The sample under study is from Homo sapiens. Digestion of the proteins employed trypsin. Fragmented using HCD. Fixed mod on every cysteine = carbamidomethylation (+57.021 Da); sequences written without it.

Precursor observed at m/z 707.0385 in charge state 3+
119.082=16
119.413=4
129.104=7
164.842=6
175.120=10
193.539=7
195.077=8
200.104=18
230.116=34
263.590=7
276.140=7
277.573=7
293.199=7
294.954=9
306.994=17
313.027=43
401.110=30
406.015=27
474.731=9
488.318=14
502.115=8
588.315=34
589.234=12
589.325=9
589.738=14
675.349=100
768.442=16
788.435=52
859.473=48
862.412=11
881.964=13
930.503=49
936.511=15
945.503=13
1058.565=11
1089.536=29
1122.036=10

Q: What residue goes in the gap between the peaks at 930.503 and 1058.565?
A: A gap of 128.062 fits glutamine (Q), residue mass 128.059.

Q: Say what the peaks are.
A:
175.120  y1+ +R
588.315  y5+
675.349  y6+ +S
788.435  y7+ +L
859.473  y8+ +A
930.503  y9+ +A
1058.565  y10+ +Q
945.503  y17++
230.116  b2+ +TQ
474.731  b8++
200.104  int QA
276.140  int M[+15.9949]K

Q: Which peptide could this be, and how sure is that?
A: TQQDLM[+15.9949]KSLQAALSGNLER [near certain]

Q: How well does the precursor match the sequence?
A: m/z calculated: 707.0319. Resulting error: +9.3 ppm.